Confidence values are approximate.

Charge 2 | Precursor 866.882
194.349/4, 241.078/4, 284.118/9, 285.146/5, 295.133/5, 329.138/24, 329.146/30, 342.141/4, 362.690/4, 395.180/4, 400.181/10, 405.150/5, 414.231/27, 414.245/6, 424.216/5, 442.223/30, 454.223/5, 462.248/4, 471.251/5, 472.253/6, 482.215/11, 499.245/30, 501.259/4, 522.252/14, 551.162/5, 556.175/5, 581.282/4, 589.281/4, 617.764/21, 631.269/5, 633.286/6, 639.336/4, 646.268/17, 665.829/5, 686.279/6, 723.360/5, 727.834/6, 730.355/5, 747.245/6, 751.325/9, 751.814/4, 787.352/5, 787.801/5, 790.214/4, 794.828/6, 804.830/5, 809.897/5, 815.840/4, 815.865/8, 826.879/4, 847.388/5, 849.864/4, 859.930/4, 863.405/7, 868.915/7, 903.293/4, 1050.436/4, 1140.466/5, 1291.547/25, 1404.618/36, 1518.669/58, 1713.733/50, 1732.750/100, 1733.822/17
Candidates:
1. DVNIGPAENDGEDLM[Oxidation]K: favoured
Measured neutral mass: 1731.749 Da
Ions assigned: 1732.750 [precursor]; 1518.669 [y14]; 1404.618 [y13]; 329.146 [b3]; 499.245 [b5]; 442.223 [b4]; 414.231 [a4]; 1291.547 [y12]; 617.764 [y11++]; 646.268 [y12++]; 522.252 [y4]; 482.215 [b5-NH3]; 751.325 [y14-NH3++]; 633.286 [y5-H2O]; 424.216 [b4-H2O]; 471.251 [a5]

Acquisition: Protease for the digest: trypsin.